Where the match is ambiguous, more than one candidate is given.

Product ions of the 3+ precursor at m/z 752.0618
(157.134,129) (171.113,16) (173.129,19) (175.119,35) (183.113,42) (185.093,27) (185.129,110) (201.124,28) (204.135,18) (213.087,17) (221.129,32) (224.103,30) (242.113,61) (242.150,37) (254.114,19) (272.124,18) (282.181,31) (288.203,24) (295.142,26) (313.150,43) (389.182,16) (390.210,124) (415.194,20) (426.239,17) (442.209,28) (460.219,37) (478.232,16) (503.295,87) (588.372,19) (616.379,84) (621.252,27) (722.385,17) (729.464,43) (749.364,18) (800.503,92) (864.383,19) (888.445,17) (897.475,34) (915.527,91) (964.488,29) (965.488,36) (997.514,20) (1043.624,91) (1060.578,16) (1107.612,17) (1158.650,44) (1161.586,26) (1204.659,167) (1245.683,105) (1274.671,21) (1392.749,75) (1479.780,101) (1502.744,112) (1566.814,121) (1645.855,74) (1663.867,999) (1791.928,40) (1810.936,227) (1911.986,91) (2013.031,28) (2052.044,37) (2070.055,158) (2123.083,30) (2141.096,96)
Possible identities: {"IAGTTFPSSFSDKDALLIGTGR": "secure, 99%"}
Elemental formula: C100H160N26O33
Mass error: -0.2 ppm
Cleavages seen: 19 of 21
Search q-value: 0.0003
Protein match: Mycothiol-dependent maleylpyruvate isomerase metal-binding domain-containing protein (SRIMR7_37675, A0ABY3ZCN6)
Assigned peaks:
* 157.134 = a2
* 171.113 = internal IG
* 175.119 = y1
* 185.093 = internal PS
* 185.129 = b2
* 242.150 = b3
* 254.114 = internal PSS-H2O
* 272.124 = internal PSS
* 390.210 = y4
* 426.239 = b5-H2O
* 478.232 = internal FSDK
* 503.295 = y5
* 616.379 = y6
* 621.252 = internal PSSFSD
* 729.464 = y7
* 800.503 = y8
* 915.527 = y9
* 1043.624 = y10
* 1158.650 = y11
* 1245.683 = y12
* 1392.749 = y13
* 1479.780 = y14
* 1566.814 = y15
* 1645.855 = y16-H2O
* 1663.867 = y16
* 1810.936 = y17
* 1911.986 = y18
* 2013.031 = y19
* 2052.044 = y20-H2O
* 2070.055 = y20
* 2123.083 = y21-H2O
* 2141.096 = y21

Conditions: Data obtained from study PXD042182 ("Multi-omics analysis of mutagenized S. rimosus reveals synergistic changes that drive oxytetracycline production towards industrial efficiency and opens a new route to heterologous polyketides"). The sample was prepared from Streptomyces rimosus subsp. rimosus. Recorded for this sample: material: cells. The protease here was trypsin. Mass spectrometer: Q Exactive HF. Multiply charged fragments may be listed at their singly charged m/z, since the data were charge-deconvoluted.